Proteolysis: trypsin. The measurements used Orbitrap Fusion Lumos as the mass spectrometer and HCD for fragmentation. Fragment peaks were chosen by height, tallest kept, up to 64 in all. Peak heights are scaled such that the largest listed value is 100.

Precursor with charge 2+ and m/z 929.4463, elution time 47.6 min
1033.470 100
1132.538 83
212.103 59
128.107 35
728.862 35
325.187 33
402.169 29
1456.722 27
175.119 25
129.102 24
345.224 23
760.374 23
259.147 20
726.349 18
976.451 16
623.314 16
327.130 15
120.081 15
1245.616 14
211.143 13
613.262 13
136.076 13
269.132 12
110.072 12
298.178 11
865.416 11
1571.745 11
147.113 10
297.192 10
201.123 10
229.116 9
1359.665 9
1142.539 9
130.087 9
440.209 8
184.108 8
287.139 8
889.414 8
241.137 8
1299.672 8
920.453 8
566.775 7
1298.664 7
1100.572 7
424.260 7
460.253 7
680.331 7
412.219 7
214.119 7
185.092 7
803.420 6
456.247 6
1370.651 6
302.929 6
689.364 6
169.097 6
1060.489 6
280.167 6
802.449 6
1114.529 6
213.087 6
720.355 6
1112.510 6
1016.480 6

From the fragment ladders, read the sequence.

Precursor (2+) at m/z 929.4463: neutral mass 1856.878 Da.

For the y series, read from the C-terminus and start from water plus a proton (19.018):
y1 175.119: +156.101 = R
y3 345.224: +170.105 = a gap, perhaps A + V, or G + L/I
y4 460.253: +115.029 = D
y5 623.314: +163.061 = Y
y6 760.374: +137.060 = H
y7 889.414: +129.040 = E
y8 976.451: +87.037 = S
y9 1033.470: +57.019 = G
y10 1132.538: +99.068 = V
y11 1245.616: +113.078 = L/I
y12 1359.665: +114.049 = N
y13 1456.722: +97.057 = P
y14 1571.745: +115.023 = D
From the last y ion up to MH+: 286.14 = a gap of unknown composition

The b series goes from the N-terminus, and its starting value is a proton (1.007):
b ion 287.139: +286.132 = a gap of unknown composition
b ion 402.169: +115.030 = D
b ion 613.262: +211.093 = a gap, perhaps N + P
b ion 726.349: +113.087 = L/I

The steps fix <286.132>DPNLVGSEHYD<170.105>R, where a mass stands for residues that they leave open. L is written for L/I.

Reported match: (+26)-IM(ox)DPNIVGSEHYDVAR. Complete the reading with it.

(+26)-IM(ox) weighs 286.135, for the gap of 286.132.
VA weighs 170.106, for the gap of 170.105.
Total: 1856.873 Da calculated, 1856.878 Da from the precursor.

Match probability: 0.85
What each peak is:
- immonium H, 110.072
- immonium Y, 136.076
- y1, 175.119
- int. PN-CO, 184.108
- int. DP-CO, 185.092
- int. PN, 212.103
- int. DP, 213.087
- a2, 259.147
- b2-H2O, 269.132
- b2, 287.139
- int. PNI, 325.187
- int. DPN, 327.130
- y3, 345.224
- b3, 402.169
- y4, 460.253
- y10^2+, 566.775
- b5, 613.262
- y5, 623.314
- y12^2+, 680.331
- y13-NH3^2+, 720.355
- b6, 726.349
- y13^2+, 728.862
- y6, 760.374
- b8-NH3, 865.416
- y7, 889.414
- y8, 976.451
- y9, 1033.470
- y10-H2O, 1114.529
- y10, 1132.538
- y11, 1245.616
- y12, 1359.665
- y13, 1456.722
- y14, 1571.745